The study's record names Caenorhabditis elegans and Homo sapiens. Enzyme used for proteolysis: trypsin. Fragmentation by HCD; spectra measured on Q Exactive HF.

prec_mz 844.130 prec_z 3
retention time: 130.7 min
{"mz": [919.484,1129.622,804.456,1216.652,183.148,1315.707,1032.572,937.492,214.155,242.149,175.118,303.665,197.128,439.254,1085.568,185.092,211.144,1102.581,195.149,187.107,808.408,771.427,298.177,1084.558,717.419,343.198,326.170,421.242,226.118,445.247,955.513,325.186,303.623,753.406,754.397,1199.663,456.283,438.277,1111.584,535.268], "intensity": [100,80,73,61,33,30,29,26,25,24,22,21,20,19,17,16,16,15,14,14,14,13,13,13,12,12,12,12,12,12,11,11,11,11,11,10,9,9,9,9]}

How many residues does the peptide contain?
It contains 24 residues.

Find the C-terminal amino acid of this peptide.
Arginine, written R.

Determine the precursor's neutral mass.
The calculation (m/z − 1.00728) × 3 returns 2529.368 Da.

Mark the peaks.
y1 at 175.118, y7 at 717.419, y8 at 804.456, y9 at 919.484, y10 at 1032.572, y11 at 1129.622, y12 at 1216.652, y13 at 1315.707, b2 at 242.149, b3 at 343.198, b4 at 456.283, b7 at 771.427, b9 at 955.513, b10 at 1102.581, b3-H2O at 325.186, b3-NH3 at 326.170, b4-H2O at 438.277, b4-NH3 at 439.254, b7-H2O at 753.406, b7-NH3 at 754.397, b9-H2O at 937.492, b10-H2O at 1084.558, b10-NH3 at 1085.568, a2 at 214.155, int. PL-CO at 183.148, int. SP at 185.092, int. VS at 187.107, int. PL at 211.144, int. SPL at 298.177, int. PSFI at 445.247

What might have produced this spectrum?
QITIIDSPSFIVSPLN[Deamidated]SSSALALR
Conf.: near certain